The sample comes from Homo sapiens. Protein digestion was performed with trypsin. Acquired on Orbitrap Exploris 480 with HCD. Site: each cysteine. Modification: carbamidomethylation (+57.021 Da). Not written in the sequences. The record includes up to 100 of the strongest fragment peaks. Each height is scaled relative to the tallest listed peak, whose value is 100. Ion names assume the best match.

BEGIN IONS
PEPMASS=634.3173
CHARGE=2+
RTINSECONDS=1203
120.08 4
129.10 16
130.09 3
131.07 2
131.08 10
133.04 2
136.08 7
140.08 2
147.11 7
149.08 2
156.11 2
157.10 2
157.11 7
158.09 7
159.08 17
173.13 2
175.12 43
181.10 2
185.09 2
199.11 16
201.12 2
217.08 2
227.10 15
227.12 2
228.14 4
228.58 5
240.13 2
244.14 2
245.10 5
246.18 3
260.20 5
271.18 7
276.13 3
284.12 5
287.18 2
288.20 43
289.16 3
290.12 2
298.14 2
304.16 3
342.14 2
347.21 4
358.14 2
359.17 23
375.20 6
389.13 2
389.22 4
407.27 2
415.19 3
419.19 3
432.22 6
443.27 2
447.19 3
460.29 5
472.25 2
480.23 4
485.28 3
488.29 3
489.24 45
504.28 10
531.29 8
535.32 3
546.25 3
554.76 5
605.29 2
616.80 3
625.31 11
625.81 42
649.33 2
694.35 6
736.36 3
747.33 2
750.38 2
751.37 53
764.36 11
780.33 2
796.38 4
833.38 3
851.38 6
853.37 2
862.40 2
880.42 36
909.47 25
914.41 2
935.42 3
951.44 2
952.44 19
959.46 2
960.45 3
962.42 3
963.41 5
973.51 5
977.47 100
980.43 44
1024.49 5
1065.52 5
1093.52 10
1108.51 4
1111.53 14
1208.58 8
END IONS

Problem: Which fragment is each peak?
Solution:
b8	980.43
y1	175.12
y2	288.20
prec-NH3 2+	625.81
y7	909.47
b3	359.17
a8	952.44
y9	1111.53
prec-H2O 2+	625.31
b6	764.36
y4	504.28
b9	1093.52
Y immonium	136.08
y2-NH3	271.18
y1-H2O	157.11
y1-NH3	158.09
b7	851.38
b8-NH3	963.41
a9	1065.52
y8	1024.49
y6	796.38
b8-H2O	962.42
a6	736.36
b7-H2O	833.38
b3-NH3	342.14
b2	244.14
b6-NH3	747.33
b2-NH3	227.12
b4	472.25

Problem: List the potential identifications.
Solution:
1) RSDLYESELR (confidence 0.99)
Likely also present: SAMPEGYVQER [z=2] - b2 159.08, b3 290.12, y2 304.16, y3 432.22, y4 531.29, y5 694.35, y6 751.37, y7 880.42, y8 977.47, y9 1108.51